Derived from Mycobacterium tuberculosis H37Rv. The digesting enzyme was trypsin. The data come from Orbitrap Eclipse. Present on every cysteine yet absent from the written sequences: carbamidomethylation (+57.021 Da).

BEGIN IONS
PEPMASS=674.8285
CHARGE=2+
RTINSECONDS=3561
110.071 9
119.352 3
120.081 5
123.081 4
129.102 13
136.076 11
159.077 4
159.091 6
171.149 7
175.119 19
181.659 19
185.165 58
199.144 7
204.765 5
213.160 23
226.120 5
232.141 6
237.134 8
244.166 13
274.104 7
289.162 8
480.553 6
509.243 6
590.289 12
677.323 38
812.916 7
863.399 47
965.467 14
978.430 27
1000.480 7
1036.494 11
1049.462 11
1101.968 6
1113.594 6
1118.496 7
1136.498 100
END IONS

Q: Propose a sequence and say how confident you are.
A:
1) VISADWSTAENR (prob. 99%)

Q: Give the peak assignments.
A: {"1136.498": "y10", "185.165": "a2", "863.399": "y7", "677.323": "y6", "978.430": "y8", "213.160": "b2", "175.119": "y1", "590.289": "y5", "1049.462": "y9", "289.162": "y2", "1118.496": "y10-H2O", "274.104": "int(SAD)", "159.091": "W immonium", "159.077": "int(SA)"}

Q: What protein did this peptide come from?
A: FAD-containing monooxygenase EthA (ethA, P9WNF9), residues 104 to 115.